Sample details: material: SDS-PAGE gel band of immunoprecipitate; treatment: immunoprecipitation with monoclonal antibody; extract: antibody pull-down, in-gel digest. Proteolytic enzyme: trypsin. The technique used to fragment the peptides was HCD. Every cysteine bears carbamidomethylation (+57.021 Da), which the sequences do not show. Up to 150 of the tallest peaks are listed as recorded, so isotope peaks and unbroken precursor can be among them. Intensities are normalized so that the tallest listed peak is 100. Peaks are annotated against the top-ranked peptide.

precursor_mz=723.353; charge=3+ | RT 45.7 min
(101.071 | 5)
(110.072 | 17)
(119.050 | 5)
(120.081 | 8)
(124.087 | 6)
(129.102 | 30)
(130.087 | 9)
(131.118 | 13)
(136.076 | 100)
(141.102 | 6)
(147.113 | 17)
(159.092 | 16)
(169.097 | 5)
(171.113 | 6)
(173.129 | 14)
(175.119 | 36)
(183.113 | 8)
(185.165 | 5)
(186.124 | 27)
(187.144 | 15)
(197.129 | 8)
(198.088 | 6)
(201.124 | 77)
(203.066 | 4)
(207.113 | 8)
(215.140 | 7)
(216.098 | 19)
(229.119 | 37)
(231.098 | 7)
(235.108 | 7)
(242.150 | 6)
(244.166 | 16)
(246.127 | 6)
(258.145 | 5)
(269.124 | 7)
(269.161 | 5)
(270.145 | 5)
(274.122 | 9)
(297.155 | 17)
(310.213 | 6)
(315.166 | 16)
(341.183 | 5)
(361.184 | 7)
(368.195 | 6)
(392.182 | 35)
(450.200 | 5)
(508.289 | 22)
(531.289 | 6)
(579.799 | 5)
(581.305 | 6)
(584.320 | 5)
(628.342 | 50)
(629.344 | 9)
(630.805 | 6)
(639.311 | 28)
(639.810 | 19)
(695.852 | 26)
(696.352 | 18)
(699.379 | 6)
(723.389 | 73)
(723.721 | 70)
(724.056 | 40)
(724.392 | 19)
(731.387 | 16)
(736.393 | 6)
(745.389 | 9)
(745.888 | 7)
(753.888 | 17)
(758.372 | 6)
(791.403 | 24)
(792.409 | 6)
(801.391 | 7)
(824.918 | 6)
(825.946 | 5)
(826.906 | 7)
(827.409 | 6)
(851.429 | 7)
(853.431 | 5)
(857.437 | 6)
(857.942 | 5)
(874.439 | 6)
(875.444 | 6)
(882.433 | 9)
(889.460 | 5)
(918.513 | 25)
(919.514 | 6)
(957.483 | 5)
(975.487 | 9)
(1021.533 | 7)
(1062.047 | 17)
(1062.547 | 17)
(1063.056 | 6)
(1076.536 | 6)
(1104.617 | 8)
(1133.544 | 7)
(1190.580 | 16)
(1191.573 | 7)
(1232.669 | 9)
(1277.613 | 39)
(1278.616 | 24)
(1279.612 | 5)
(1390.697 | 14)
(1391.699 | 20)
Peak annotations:
- 175.119: y1
- 508.289: y4
- 736.393: y6
- 851.429: y7
- 1021.533: y9
- 579.799: y10²⁺
- 758.372: y13²⁺
- 826.906: y14²⁺
- 274.122: b2
- 246.127: a2
- 110.072: H immonium
- 136.076: Y immonium
- 827.409: y14²⁺ iso1
Peptide candidates:
1. LCIEHVEEHGLDIDGIYR (99%)
Modified residues: only the fixed ones
Theoretical neutral mass: 2167.0368 Da
Bonds covered: 9 of 17
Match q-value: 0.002
Protein match: Rho GTPase-activating protein 12 (ARHGAP12, Q8IWW6)
Organism: Homo sapiens
Neutral mass: 2167.037 Da
Order not fixed by the main ion series: L1-C2, I3-E4, V6-E8, G10-L11, I13-D14, G15-Y17